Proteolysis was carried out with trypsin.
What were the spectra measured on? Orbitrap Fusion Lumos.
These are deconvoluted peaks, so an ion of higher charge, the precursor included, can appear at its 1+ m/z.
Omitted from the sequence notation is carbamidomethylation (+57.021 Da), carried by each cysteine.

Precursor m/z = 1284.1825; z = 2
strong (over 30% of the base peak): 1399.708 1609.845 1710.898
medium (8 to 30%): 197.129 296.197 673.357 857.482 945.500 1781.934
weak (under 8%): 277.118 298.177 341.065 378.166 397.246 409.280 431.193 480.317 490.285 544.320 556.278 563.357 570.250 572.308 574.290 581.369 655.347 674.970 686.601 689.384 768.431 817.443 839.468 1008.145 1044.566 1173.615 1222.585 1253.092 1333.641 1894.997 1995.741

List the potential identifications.
EFTPVVLATPIPEEVQQAQTEIK
Assignment confidence: near certain

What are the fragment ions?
[(490.29, "y(4)"), (689.38, "y(6)"), (817.44, "y(7)"), (945.50, "y(8)"), (1044.57, "y(9)"), (1173.62, "y(10)"), (1399.71, "y(12)"), (1609.85, "y(14)"), (1710.90, "y(15)"), (1781.93, "y(16)"), (1895.00, "y(17)"), (277.12, "b(2)"), (378.17, "b(3)"), (574.29, "b(5)"), (673.36, "b(6)"), (857.48, "b(8)"), (556.28, "b(5)-H2O"), (655.35, "b(6)-H2O"), (768.43, "b(7)-H2O"), (839.47, "b(8)-H2O"), (197.13, "internal-PV"), (296.20, "internal-PVV"), (298.18, "internal-TPV"), (397.25, "internal-TPVV"), (409.28, "internal-PVVL"), (480.32, "internal-PVVLA"), (581.37, "internal-PVVLAT")]

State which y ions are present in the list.
y4, y6, y7, y8, y9, y10, y12, y14, y15, y16 and y17.

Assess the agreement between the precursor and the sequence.
The error is -1.0 ppm, given a calculated m/z of 1284.1838.

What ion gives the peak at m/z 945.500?
m/z 945.500 is assigned as y(8), that is, the last 8 residues (QQAQTEIK), charge 1+.